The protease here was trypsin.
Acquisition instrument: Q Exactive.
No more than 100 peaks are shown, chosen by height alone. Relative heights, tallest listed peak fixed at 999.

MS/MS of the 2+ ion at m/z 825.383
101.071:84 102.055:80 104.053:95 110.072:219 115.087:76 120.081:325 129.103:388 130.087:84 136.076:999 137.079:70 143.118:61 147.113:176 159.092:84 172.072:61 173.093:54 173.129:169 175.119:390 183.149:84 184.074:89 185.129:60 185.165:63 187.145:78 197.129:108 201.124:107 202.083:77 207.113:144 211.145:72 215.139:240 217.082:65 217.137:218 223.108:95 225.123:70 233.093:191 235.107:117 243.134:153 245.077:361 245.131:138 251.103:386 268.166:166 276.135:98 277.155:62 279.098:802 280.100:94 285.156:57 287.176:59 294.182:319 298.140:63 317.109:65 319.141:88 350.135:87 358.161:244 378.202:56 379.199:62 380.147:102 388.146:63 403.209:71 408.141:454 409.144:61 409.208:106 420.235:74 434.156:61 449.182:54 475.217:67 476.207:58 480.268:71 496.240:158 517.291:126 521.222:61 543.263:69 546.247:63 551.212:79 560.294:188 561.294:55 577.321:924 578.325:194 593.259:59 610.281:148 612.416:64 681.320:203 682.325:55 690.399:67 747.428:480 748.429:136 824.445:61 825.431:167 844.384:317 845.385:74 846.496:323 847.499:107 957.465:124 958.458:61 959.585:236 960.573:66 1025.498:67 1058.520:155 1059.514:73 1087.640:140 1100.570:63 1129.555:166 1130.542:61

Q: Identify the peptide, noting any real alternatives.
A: YDELATLYANSDFK
Confidence in the match: 90%

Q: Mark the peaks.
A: 147.113: y1, 294.182: y2, 409.208: y3, 496.240: y4, 610.281: y5, 681.320: y6, 844.384: y7, 957.465: y8, 1058.520: y9, 1129.555: y10, 279.098: b2, 408.141: b3, 521.222: b4, 129.103: y1-H2O, 130.087: y1-NH3, 277.155: y2-NH3, 593.259: y5-NH3, 251.103: a2, 380.147: a3, 317.109: NSD internal, 350.135: SDF internal, 358.161: DEL internal, 378.202: TLY internal, 388.146: ANSD internal, 102.055: immonium E, 120.081: immonium F, 136.076: immonium Y, 137.079: immonium Y isotope, 280.100: b2 isotope, 409.144: b3 isotope, 682.325: y6 isotope, 845.385: y7 isotope, 1059.514: y9 isotope